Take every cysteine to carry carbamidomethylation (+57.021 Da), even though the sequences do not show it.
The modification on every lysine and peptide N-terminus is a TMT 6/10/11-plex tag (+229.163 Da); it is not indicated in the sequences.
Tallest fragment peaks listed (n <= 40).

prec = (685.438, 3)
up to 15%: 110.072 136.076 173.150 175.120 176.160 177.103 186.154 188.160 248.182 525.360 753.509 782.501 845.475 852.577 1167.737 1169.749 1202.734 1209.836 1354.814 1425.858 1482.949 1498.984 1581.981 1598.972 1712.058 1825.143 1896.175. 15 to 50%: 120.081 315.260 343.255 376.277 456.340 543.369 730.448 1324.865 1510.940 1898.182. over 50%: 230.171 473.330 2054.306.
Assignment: LLSPLVKDWAPK
Confidence: 0.99
PTMs: only the fixed ones
Formula: C90[13C]12H167N18[15N]3O22
Monoisotopic mass: 2053.2908 Da
Bonds covered: 10 of 11
Protein: Phosphopantothenate--cysteine ligase (PPCS, Q9HAB8)
Location: 213-224
Residues the ladder does not order: P4-L5
Fragment annotation:
m/z 230.171: intact tag
m/z 473.330: y2
m/z 2054.306: precursor
m/z 1324.865: b8
m/z 343.255: b1
m/z 543.369: b3
m/z 1510.940: b9
m/z 456.340: b2
m/z 376.277: y1
m/z 315.260: a1
m/z 730.448: y4
m/z 1581.981: b10
m/z 1598.972: y10
m/z 753.509: b5
m/z 1712.058: y11
m/z 1202.734: y6
m/z 845.475: y5
m/z 852.577: b6
m/z 782.501: internal-PLVKD
m/z 1482.949: a9
m/z 1209.836: b7
m/z 525.360: b3-H2O

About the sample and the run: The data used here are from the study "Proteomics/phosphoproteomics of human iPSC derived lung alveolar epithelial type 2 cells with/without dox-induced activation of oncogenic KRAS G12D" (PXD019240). The material is from Homo sapiens. Conditions of this sample: strain: iPSC line with NKX2-1 GFP and SFTPC tdTomato reporters; material: iPSC-derived alveolar epithelial type 2 cells; genotype: doxycycline-inducible KRAS G12D in AAVS1; extract: whole proteome; tmt mix: doxycycline vs vehicle. Proteins were cut into peptides with trypsin. MS used: Q Exactive HF-X. Peaks come from MaxQuant's processed lists, in which most multiply charged fragments are given as 1+.